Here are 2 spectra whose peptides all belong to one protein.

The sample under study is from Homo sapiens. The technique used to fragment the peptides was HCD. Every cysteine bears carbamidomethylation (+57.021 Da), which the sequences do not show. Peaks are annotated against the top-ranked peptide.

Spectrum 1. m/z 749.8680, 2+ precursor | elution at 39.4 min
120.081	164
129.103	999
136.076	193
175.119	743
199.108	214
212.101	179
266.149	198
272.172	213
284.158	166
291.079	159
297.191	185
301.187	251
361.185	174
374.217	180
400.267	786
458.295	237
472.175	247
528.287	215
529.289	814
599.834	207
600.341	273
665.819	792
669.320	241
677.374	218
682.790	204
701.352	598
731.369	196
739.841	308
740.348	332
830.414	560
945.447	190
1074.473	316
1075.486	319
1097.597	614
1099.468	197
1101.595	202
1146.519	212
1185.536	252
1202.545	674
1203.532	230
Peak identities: 175.119 -> y1, 272.172 -> y2, 400.267 -> y3, 830.414 -> y6, 945.447 -> y7, 1202.545 -> y9, 665.819 -> y10++, 297.191 -> b3, 669.320 -> b6, 1099.468 -> b9
Best hit: PAKQEDEWDKPR
P(correct): 99%
Other possibilities: none in contention

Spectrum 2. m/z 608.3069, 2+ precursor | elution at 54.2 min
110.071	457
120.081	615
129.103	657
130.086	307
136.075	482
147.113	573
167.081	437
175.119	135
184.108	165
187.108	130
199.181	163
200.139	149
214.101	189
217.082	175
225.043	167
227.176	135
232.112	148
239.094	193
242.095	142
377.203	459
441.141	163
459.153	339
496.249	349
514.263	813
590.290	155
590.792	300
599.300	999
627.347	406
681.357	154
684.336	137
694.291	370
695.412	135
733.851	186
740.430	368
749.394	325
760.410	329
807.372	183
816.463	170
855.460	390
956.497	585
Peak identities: 147.113 -> y1, 377.203 -> y3, 514.263 -> y4, 627.347 -> y5, 740.430 -> y6, 855.460 -> y7, 956.497 -> y8, 129.103 -> y1-H2O, 130.086 -> y1-NH3, 496.249 -> y4-H2O, 242.095 -> b2-H2O, 459.153 -> b4-NH3, 684.336 -> b6-H2O, 232.112 -> a2, 599.300 -> precursor-H2O++, 199.181 -> internal-LI-CO, 217.082 -> internal-TD, 227.176 -> internal-LI, 110.071 -> imm H
Best hit: QMTDLIHTEK
P(correct): 99%
Other possibilities: none in contention

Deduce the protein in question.
Prolyl 4-hydroxylase subunit alpha-1 (P4HA1, P13674).

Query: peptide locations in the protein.
QMTDLIHTEK (27-36), PAKQEDEWDKPR (325-336).

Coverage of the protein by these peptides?
Covered residues: 22/534 (4%).